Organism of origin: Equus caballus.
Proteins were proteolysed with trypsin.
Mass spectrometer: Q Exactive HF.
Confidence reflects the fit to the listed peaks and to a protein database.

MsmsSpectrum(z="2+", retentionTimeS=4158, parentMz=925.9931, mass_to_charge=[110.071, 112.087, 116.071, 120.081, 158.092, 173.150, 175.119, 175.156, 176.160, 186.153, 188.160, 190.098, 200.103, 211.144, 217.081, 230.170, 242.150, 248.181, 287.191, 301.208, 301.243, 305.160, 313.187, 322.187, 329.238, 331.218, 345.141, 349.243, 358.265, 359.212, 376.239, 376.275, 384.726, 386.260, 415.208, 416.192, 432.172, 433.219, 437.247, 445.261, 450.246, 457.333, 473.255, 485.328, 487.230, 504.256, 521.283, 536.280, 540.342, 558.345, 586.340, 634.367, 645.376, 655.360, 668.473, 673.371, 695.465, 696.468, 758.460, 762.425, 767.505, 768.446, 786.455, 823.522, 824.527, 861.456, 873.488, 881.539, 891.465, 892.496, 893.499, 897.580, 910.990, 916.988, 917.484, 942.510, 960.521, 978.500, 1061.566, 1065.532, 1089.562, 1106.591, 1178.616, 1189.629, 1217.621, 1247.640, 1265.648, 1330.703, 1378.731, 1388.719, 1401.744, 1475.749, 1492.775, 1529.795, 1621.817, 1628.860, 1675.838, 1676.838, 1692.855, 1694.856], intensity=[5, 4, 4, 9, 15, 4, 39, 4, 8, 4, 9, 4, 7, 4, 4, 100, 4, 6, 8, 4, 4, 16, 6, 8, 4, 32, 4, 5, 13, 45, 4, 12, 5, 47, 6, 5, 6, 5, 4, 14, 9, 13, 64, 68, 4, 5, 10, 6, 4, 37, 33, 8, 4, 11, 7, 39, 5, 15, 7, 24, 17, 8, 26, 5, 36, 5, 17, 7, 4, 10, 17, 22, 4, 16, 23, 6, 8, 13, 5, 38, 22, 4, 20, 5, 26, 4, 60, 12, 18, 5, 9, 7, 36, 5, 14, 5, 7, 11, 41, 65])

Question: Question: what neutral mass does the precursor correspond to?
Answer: The value is 1849.972 Da, the product of (m/z − 1.00728) and 2.

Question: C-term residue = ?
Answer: It is arginine (R).

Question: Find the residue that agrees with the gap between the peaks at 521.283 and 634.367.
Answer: Gap 113.084: leucine or isoleucine (L/I), residue mass 113.084.

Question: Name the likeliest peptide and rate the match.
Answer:
#1 (+229.16)-ENISISSEQLAQFR 99%

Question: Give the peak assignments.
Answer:
  112.087 imm(R-NH3)
  120.081 imm(F)
  158.092 y1-NH3
  175.119 y1
  200.103 internal AQ
  217.081 internal SE
  230.170 tag ion
  242.150 internal QL
  305.160 y2-NH3
  313.187 internal QLA
  322.187 y2
  331.218 a1
  345.141 internal SEQ
  359.212 b1
  432.172 internal SSEQ
  433.219 y3-NH3
  445.261 a2
  450.246 y3
  473.255 b2
  504.256 y4-NH3
  521.283 y4
  558.345 a3
  586.340 b3
  634.367 y5
  645.376 a4
  655.360 b4-H2O
  673.371 b4
  758.460 a5
  762.425 y6
  768.446 b5-H2O
  786.455 b5
  873.488 b6
  891.465 y7
  916.988 parent-H2O^2+
  917.484 parent-NH3^2+
  942.510 b7-H2O
  960.521 b7
  978.500 y8
  1061.566 a8
  1065.532 y9
  1089.562 b8
  1178.616 y10
  1189.629 a9
  1217.621 b9
  1247.640 y11-H2O
  1265.648 y11
  1330.703 b10
  1378.731 y12
  1401.744 b11
  1475.749 y13-NH3
  1492.775 y13
  1529.795 b12

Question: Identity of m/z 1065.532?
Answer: At m/z 1065.532: y9, corresponding to the last 9 residues (SSEQLAQFR), charge 1+.

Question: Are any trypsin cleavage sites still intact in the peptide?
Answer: No.